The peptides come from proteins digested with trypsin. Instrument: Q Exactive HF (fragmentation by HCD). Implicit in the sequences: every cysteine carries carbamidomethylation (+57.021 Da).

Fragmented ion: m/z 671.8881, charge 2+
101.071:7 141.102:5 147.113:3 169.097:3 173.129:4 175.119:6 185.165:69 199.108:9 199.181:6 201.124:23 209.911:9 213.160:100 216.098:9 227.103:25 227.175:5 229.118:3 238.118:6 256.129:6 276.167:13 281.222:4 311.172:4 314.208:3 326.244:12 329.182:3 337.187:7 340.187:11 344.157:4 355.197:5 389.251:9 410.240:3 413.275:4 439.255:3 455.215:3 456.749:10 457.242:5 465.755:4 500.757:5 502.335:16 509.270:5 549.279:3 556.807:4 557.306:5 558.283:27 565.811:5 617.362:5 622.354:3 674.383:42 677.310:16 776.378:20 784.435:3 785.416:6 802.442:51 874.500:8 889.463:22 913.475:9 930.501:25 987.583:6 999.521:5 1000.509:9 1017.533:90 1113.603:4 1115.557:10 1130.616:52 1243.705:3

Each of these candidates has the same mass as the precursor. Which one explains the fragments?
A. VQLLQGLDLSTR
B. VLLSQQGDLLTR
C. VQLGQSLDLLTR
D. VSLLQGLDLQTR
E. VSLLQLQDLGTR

B, sequence VLLSQQGDLLTR.

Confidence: 99%
Matched peaks: 101.07 immonium Q, 173.13 int. LS-CO, 175.12 y1, 185.17 a2, 199.18 int. LL-CO, 201.12 int. LS, 213.16 b2, 216.10 int. SQ, 227.18 int. LL, 276.17 y2, 314.21 int. LLS, 326.24 b3, 329.18 y6-NH3 2+, 344.16 int. SQQ, 389.25 y3, 413.28 b4, 456.75 y8-H2O 2+, 457.24 y8-NH3 2+, 465.76 y8 2+, 500.76 y9-NH3 2+, 502.34 y4, 509.27 y9 2+, 556.81 y10-H2O 2+, 557.31 y10-H2O 2+ isotope, 565.81 y10 2+, 617.36 y5, 622.35 y11 2+, 674.38 y6, 784.44 y7-H2O, 785.42 y7-NH3, 802.44 y7, 913.48 y8-NH3, 930.50 y8, 999.52 y9-H2O, 1000.51 y9-NH3, 1017.53 y9, 1130.62 y10, 1243.71 y11
Further peaks fit a co-eluting peptide: DLPEIVAQDSEK, 2+, precursor 672.34. Ions: 147.11 y1, 229.12 b2, 455.22 b4, 677.31 y6, 776.38 y7, 889.46 y8, 1115.56 y10